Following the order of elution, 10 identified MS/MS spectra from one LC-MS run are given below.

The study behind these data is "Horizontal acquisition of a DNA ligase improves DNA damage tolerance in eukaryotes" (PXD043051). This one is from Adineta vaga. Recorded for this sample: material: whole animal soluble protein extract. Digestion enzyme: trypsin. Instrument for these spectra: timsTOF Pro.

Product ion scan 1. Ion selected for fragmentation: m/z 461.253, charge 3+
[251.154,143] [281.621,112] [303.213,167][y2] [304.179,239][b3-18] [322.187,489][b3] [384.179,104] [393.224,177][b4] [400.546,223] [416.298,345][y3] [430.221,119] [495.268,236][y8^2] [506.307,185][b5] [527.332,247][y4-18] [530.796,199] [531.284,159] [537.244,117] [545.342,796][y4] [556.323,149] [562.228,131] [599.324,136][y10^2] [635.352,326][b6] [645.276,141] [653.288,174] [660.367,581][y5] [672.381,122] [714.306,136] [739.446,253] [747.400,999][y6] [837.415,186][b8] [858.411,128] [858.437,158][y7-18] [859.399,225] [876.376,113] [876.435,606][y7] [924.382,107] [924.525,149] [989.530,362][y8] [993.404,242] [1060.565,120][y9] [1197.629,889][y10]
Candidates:
1) ALHALESDELKR (very strong, 99%)
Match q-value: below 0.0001

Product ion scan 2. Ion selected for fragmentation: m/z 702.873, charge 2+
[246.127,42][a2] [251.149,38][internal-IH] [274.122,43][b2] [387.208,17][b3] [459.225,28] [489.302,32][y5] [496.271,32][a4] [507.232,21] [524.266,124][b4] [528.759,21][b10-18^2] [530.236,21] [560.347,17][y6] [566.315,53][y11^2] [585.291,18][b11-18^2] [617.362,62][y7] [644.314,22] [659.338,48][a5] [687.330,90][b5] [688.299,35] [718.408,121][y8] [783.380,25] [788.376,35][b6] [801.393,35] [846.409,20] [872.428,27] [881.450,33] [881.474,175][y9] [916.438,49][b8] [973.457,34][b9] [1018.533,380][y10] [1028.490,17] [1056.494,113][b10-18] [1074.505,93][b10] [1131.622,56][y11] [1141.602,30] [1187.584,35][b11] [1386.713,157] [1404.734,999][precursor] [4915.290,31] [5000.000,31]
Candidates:
1) C(cam)LIHYTGAGTLAK (very strong, 99%)
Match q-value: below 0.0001

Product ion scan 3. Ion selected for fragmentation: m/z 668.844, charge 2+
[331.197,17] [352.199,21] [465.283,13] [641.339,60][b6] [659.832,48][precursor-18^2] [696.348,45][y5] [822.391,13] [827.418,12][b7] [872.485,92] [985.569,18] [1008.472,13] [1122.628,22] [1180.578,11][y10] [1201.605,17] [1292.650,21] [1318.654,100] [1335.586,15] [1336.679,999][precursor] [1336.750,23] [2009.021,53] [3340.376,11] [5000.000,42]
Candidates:
1) RLAQGDWFTSR (strong, 90%)
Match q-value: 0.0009

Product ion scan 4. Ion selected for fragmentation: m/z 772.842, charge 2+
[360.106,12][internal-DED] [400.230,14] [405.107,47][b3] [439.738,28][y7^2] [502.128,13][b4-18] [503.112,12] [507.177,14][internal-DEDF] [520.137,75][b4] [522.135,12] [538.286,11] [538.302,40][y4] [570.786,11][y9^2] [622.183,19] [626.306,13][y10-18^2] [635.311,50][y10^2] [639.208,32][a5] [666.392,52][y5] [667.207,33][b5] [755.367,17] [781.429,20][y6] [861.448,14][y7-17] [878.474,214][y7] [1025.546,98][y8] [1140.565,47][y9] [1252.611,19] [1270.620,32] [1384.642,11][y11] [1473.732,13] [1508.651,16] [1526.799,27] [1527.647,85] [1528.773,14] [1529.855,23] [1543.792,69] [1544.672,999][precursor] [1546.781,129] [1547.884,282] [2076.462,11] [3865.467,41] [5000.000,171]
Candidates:
1) C(cam)DEDFPDKYSLR (very strong, 99%)
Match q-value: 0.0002

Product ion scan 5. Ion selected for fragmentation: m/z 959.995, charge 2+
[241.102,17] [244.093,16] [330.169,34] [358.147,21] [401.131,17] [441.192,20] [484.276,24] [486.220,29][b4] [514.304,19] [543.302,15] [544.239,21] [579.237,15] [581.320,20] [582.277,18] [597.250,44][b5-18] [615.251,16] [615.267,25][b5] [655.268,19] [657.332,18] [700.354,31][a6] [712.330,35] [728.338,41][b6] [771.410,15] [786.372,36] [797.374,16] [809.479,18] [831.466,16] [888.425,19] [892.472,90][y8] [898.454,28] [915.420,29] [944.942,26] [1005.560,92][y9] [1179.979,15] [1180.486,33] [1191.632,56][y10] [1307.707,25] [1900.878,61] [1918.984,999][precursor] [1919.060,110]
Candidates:
1) LEQDELWINTAETTKK (strong, 90%)
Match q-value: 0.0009

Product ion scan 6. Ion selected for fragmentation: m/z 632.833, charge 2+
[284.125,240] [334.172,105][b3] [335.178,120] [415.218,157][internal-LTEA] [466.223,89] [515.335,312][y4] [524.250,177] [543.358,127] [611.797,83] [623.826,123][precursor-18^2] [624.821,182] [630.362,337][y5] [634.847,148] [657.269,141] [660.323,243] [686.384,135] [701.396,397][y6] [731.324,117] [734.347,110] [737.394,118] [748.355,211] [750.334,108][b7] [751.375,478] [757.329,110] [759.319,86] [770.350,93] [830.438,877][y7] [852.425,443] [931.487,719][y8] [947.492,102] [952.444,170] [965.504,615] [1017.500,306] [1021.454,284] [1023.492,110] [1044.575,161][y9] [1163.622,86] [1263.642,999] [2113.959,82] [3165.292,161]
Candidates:
1) GYLTEADINIR (very strong, 99%)
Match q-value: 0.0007

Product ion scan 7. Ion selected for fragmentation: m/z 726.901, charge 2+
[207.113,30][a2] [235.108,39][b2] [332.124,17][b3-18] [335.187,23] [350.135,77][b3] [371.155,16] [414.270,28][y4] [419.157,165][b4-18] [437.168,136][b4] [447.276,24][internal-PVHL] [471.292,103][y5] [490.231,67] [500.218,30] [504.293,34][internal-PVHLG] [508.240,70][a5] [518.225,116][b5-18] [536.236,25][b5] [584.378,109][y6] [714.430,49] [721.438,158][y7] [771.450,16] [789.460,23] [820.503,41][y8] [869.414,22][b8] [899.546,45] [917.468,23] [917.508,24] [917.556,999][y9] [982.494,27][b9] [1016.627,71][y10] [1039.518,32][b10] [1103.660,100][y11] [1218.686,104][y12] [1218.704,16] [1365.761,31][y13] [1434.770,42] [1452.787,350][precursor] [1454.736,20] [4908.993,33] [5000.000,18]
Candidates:
1) SFDSVPVHLGPLGK (very strong, 99%)
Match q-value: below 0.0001

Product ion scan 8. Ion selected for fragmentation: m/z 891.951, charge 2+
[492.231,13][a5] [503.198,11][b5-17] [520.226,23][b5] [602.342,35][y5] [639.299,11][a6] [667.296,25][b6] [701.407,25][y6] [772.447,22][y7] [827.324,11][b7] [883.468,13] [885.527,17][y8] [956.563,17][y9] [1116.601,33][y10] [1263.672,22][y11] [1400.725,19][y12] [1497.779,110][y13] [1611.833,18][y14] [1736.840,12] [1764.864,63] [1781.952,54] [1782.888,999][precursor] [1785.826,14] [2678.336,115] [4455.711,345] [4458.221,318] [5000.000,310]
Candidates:
1) GNNPHFC(cam)ALAVGAWIR (strong, 90%)
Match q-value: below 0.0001

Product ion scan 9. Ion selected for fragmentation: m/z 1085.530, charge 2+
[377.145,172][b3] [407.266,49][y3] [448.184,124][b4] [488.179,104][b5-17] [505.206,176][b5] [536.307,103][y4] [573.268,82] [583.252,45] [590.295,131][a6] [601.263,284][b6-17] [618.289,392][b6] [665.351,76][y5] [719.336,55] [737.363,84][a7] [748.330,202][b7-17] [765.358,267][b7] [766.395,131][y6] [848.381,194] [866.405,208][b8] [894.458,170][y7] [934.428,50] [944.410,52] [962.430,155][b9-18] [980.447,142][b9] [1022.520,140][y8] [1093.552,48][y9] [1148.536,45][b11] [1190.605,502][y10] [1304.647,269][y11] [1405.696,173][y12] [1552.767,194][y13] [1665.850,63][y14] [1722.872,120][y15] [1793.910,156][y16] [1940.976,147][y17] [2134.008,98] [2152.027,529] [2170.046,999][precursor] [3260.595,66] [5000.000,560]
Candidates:
1) DNFAGLFTNPAQQTEEFLK (very strong, 99%)
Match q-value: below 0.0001

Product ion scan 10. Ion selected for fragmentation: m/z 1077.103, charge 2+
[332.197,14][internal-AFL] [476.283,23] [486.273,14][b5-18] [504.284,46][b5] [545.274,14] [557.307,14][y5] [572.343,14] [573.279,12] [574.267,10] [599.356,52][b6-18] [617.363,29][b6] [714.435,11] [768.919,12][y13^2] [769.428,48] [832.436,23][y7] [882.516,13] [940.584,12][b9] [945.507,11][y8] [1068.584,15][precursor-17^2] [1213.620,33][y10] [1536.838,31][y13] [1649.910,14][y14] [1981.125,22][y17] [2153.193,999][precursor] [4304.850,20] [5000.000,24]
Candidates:
1) TAAFLLPILHMIFQEGPVR (strong, 90%)
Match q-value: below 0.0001